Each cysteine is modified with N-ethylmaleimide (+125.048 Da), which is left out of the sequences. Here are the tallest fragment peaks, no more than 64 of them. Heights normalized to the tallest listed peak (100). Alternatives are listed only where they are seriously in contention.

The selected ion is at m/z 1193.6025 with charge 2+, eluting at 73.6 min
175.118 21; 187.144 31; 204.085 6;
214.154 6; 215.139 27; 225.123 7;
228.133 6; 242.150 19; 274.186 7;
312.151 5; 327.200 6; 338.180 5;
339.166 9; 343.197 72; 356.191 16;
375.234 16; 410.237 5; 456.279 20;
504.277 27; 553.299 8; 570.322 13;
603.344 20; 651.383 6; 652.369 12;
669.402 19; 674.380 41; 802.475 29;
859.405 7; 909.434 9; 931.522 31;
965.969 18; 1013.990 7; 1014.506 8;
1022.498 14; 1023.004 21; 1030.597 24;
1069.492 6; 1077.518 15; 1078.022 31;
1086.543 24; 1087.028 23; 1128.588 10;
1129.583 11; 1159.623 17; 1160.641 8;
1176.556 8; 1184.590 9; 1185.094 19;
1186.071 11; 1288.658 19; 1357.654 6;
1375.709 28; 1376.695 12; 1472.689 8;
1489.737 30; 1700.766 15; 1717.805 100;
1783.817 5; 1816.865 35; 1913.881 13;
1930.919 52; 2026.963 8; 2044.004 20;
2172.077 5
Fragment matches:
175.118 y1 +R
274.186 y2 +V
375.234 y3 +T
504.277 y4 +E
603.344 y5 +V
674.380 y6 +A
802.475 y7 +K
931.522 y8 +E
1030.597 y9 +V
1159.623 y10 +E
1288.658 y11 +E
1375.709 y12 +S
1489.737 y13 +N
1717.805 y14 +C
859.405 y14(2+)
1816.865 y15 +V
1930.919 y16 +N
965.969 y16(2+)
2044.004 y17 +L
1022.498 y17(2+)
2172.077 y18 +Q
1086.543 y18(2+)
215.139 b2 +TI
343.197 b3 +Q
456.279 b4 +L
570.322 b5 +N
669.402 b6 +V
1700.766 y14-NH3
1913.881 y16-NH3
2026.963 y17-NH3
1013.990 y17-NH3(2+)
1077.518 y18-H2O(2+)
1078.022 y18-NH3(2+)
553.299 b5-NH3
651.383 b6-H2O
652.369 b6-NH3
187.144 a2
1184.590 parent-H2O(2+)
1185.094 parent-NH3(2+)
214.154 IQ-CO internal
228.133 LN internal
242.150 IQ internal
327.200 LNV internal
356.191 QLN internal
1023.004 y17(2+)+i
ID: TIQLNVCNSEEVEKAVETVR
How sure: 0.99
PTMs: only the fixed ones
Precursor error: +2.5 ppm
Explained intensity: 86%
Backbone bonds with an ion: 18 of 19
From protein: D-beta-hydroxybutyrate dehydrogenase, mitochondrial (Bdh1, P29147)

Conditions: Species sampled: Rattus norvegicus. Sample conditions: material: cardiac mitochondria; treatment: ex vivo ischemia-reperfusion; medium: hyperglycemic Krebs-Henseleit buffer. enzyme=trypsin. The spectra were recorded on Q Exactive HF.